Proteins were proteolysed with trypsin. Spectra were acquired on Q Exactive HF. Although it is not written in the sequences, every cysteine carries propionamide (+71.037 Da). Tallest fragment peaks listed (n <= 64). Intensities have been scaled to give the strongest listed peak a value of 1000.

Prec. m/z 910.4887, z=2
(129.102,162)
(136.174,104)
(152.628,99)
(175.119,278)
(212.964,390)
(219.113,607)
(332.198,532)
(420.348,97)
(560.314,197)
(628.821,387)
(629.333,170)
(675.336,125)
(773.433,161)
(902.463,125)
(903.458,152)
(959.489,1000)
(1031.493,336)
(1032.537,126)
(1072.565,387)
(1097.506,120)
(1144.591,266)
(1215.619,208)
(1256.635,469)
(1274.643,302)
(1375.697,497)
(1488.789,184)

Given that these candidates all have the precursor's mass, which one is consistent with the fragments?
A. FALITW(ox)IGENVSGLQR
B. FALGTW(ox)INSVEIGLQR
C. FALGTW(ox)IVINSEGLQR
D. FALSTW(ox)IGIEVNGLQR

A. Matched b and y ions: 11 for A, 4 for B, 4 for C and 4 for D.

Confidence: high
Annotated peaks:
- y1, 175.119
- b2, 219.113
- b3, 332.198
- y5, 560.314
- y11-H2O^2, 628.821
- y7, 773.433
- y8, 902.463
- y9, 959.489
- y10, 1072.565
- y11-H2O, 1256.635
- y11, 1274.643
- y12, 1375.697
- y13, 1488.789